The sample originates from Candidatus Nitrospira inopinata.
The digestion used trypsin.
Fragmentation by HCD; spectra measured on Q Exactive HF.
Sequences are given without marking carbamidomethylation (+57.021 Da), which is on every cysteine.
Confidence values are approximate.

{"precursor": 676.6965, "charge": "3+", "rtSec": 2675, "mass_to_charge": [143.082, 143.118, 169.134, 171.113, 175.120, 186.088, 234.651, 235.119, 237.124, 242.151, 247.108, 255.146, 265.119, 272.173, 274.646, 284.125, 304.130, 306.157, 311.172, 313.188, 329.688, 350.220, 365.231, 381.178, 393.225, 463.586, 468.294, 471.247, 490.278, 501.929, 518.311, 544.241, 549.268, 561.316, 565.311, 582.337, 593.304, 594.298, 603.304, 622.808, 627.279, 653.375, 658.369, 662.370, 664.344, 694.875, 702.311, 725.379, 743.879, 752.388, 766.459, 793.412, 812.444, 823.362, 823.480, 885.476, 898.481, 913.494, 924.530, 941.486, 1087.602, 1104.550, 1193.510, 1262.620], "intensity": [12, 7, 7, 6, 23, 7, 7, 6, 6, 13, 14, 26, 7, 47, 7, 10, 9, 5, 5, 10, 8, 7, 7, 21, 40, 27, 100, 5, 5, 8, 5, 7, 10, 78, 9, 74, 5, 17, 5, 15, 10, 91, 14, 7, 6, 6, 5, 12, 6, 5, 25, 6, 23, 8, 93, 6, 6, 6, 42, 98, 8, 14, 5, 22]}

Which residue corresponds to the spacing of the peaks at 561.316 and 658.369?
A residue mass of 97.053, that of proline (P), matches the observed gap of 97.053.

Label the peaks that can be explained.
175.120 [y(1)] | 272.173 [y(2)] | 468.294 [y(4)] | 234.651 [y(4)++] | 582.337 [y(5)] | 653.375 [y(6)] | 766.459 [y(7)] | 823.480 [y(8)] | 924.530 [y(9)] | 1087.602 [y(10)] | 143.082 [b(1)] | 393.225 [b(3)] | 490.278 [b(4)] | 561.316 [b(5)] | 658.369 [b(6)] | 329.688 [b(6)++] | 812.444 [b(8)] | 941.486 [b(9)] | 471.247 [b(9)++] | 1104.550 [b(10)] | 603.304 [b(11)++] | 1262.620 [b(12)] | 255.146 [y(2)-NH3] | 565.311 [y(5)-NH3] | 725.379 [y(14)-H2O++] | 594.298 [b(11)-H2O++] | 622.808 [b(12)-H2O++] | 365.231 [a(3)] | 913.494 [a(9)] | 143.118 [int GL-CO] | 171.113 [int GL] | 186.088 [int AN] | 235.119 [int HP] | 237.124 [int YT-CO] | 242.151 [int GLA] | 247.108 [int YT-H2O] | 265.119 [int YT] | 284.125 [int PGE] | 306.157 [int HPA] | 311.172 [int NPV] | 381.178 [int PPGE] | 544.241 [int PPGEY] | 549.268 [int PAPPGE]

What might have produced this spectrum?
[Carbamyl]-VIHPAPPGEYTGLANPVPR
Probability: 0.85